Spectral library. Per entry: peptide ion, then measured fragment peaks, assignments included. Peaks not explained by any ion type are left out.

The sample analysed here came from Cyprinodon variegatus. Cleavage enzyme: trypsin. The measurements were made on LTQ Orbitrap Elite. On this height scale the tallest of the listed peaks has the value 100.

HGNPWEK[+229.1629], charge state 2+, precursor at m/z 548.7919
110.071 100 imm(H)
159.092 10 imm(W)
167.093 26 a2
195.088 77 b2
230.170 99 tag ion
291.120 55 b3-18
292.104 15 b3-17
309.131 20 b3
376.276 53 y1
487.307 8 y2-18
505.318 50 y2
691.398 29 y3
788.452 42 y4
959.516 6 y6
Assignment confidence: 99%

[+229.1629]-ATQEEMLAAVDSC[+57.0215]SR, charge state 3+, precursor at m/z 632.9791
102.055 18 imm(E)
104.053 22 imm(M)
133.043 4 imm(C(cam))
158.092 3 y1-17
175.119 8 y1
185.129 5 internal-LA
215.102 4 internal-VD
230.170 6 tag ion
244.141 5 y2-18
245.124 5 y2-17
248.070 4 internal-SC[+57.0215]
262.151 3 y2
301.207 9 b1
384.246 4 b2-18
402.255 15 b2
405.155 5 y3-17
422.182 3 y3
502.319 5 a3
509.214 35 y4
530.314 31 b3
624.241 27 y5
631.361 14 a4
659.356 50 b4
723.309 20 y6
760.404 27 a5
788.399 100 b5
794.347 28 y7
865.382 30 y8
891.444 11 a6
919.440 42 b6
978.464 8 y9
1032.528 3 b7
Assignment confidence: 90%